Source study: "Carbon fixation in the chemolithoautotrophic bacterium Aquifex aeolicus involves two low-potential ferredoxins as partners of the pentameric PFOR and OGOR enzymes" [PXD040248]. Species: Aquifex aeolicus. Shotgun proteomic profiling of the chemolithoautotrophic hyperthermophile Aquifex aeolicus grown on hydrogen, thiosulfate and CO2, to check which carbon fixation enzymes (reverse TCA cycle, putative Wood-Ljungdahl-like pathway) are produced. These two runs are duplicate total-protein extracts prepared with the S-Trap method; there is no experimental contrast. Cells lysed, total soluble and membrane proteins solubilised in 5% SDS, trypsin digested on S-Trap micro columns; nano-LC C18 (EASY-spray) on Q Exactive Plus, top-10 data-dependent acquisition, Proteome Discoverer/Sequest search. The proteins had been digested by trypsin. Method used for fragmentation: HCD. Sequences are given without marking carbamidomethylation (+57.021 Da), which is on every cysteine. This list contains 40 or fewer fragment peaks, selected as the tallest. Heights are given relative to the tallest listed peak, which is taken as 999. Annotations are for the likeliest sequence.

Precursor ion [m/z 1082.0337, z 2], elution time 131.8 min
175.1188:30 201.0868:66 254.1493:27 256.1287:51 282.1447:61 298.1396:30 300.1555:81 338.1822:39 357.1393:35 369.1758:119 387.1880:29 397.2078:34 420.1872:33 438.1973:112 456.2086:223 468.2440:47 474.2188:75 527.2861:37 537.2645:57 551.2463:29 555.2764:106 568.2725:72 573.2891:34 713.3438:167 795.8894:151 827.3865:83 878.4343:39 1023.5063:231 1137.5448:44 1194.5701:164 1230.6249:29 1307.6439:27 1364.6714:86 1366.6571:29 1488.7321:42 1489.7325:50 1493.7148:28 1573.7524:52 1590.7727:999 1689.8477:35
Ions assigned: 175.1188 = y(1), 338.1822 = y(2), 713.3438 = y(5), 827.3865 = y(6), 1023.5063 = y(8), 1137.5448 = y(9), 1194.5701 = y(10), 1307.6439 = y(11), 1364.6714 = y(12), 1493.7148 = y(13), 1590.7727 = y(14), 795.8894 = y(14)^2, 1689.8477 = y(15), 201.0868 = b(2), 300.1555 = b(3), 387.1880 = b(4), 474.2188 = b(5), 573.2891 = b(6), 1573.7524 = y(14)-NH3, 282.1447 = b(3)-H2O, 369.1758 = b(4)-H2O, 456.2086 = b(5)-H2O, 555.2764 = b(6)-H2O, 397.2078 = int(PEGL), 568.2725 = int(PEGLGN)
Candidates, best first:
- EAVSSVPEGLGNPVNPFMYR (confident, 99%)
Modified residues: none; Molecular formula: C96H147N25O30S; Calculated monoisotopic mass: 2162.0466 Da; Precursor error: +2.9 ppm; Protein: DUF505 domain-containing protein (aq_752, O66955); Position in protein: 558-577; Protein's organism: Aquifex aeolicus; Observed mass: 2162.053 Da; Residues the ladder does not order: E1-A2, P13-V14, P16-M18